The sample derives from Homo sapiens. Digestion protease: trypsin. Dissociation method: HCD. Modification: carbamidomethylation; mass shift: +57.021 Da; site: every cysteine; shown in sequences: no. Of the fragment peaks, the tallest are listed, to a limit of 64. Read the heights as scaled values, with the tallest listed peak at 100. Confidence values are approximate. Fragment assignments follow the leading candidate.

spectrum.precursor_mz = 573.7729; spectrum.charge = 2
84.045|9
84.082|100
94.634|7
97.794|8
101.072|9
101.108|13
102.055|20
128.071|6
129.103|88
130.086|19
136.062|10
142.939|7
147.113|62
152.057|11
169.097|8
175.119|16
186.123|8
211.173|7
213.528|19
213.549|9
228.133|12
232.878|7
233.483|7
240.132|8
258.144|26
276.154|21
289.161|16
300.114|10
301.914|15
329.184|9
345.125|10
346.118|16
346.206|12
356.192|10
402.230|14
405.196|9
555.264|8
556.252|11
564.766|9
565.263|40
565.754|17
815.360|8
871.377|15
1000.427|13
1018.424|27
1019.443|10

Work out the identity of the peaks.
147.113: y1 | 276.154: y2 | 405.196: y3 | 186.123: b2 | 871.377: b8 | 1000.427: b9 | 129.103: y1-18 | 130.086: y1-17 | 258.144: y2-18 | 815.360: y7-17 | 169.097: b2-17 | 101.108: a1 | 564.766: p-18^2 | 565.263: p-17^2 | 84.045: immonium E-18 | 84.082: immonium K-17 | 101.072: immonium Q | 102.055: immonium E

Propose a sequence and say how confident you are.
KGEQNGQEEK - almost certain, 99%